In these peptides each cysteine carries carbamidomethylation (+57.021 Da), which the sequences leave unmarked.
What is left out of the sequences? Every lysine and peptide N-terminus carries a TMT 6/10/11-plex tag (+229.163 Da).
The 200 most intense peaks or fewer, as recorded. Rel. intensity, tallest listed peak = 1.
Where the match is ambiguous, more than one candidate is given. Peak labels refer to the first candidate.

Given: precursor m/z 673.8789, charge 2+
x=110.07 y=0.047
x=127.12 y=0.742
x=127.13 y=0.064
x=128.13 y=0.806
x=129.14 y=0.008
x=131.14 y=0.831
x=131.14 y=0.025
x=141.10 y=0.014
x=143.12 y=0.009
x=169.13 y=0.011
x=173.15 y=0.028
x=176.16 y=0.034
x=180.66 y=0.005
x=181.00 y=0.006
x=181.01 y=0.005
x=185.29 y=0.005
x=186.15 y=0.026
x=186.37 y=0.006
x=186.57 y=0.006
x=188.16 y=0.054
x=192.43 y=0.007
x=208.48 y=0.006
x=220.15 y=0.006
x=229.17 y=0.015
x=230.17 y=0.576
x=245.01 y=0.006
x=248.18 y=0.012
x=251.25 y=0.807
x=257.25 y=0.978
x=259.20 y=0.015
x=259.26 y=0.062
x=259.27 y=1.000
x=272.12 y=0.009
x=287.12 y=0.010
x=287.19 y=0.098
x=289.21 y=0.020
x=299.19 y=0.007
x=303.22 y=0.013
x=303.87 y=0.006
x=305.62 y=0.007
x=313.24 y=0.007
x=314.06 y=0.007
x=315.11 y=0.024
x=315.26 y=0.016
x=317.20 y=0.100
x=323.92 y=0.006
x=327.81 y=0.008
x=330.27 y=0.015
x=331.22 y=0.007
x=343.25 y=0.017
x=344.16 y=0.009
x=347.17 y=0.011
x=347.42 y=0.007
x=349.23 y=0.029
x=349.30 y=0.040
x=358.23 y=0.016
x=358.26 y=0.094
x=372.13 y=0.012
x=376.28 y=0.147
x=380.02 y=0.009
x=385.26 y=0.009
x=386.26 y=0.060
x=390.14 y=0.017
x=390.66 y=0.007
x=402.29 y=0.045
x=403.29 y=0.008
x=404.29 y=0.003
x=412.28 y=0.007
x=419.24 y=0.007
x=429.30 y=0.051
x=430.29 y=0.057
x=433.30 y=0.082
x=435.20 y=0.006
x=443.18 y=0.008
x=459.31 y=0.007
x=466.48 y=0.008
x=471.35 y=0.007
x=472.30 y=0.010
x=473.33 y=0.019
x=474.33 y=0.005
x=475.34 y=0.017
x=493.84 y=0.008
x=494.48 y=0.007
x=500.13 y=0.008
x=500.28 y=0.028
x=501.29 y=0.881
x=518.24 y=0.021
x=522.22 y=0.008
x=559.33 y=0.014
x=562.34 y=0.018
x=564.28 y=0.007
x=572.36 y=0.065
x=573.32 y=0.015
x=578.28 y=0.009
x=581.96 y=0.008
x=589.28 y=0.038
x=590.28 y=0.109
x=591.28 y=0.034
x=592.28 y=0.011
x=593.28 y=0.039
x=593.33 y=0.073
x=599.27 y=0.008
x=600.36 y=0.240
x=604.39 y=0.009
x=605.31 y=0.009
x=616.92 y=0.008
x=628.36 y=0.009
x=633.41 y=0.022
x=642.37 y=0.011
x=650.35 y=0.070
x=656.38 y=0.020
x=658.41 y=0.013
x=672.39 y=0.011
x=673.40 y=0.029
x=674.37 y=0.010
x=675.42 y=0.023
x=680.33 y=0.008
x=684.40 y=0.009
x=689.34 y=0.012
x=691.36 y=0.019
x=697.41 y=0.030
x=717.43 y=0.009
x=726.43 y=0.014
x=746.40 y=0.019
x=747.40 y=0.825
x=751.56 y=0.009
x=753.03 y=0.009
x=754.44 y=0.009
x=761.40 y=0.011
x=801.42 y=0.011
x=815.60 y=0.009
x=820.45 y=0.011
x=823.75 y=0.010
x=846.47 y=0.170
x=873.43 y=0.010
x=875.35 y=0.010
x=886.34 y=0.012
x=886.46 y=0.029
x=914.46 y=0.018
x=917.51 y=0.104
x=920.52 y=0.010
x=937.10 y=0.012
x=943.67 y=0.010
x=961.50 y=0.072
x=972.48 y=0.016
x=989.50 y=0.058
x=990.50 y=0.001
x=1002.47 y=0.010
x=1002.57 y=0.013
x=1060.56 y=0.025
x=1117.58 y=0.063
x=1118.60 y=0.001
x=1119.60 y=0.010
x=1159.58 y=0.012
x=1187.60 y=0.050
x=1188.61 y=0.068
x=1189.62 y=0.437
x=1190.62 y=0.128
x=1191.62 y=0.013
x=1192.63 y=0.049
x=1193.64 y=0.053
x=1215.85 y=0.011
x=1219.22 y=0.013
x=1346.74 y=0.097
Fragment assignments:
y1	376.28
y2	433.30
y3	593.33
y4	650.35
y5	747.40
y6	846.47
y7	961.50
y8	1060.56
b1	287.19
b2	386.26
b3	501.29
b4	600.36
b5	697.41
b7	914.46
a1	259.20
a2	358.26
a4	572.36
a7	886.46
int PGC	315.11
int PGCG	372.13
tag ion	230.17
reporter ion	127.12
reporter ion	127.13
reporter ion	128.13
reporter ion	129.14
reporter ion	131.14
reporter ion	131.14
Match: GVDVPGCGK
Confidence: very high
Monoisotopic mass: 1345.7430 Da
Share of listed intensity explained: 51%
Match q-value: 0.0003
Source protein: Splicing factor U2AF subunit (MGAL_10B034393, A0A8B6BYF1)
Location: 395-403

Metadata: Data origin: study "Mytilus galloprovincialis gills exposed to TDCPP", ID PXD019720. Taxonomy: Mytilus galloprovincialis. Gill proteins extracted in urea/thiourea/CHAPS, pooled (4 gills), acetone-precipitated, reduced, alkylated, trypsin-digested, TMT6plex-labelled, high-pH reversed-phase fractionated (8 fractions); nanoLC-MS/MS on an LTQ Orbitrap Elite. Digestion protease: trypsin. Data acquired on LTQ Orbitrap Elite.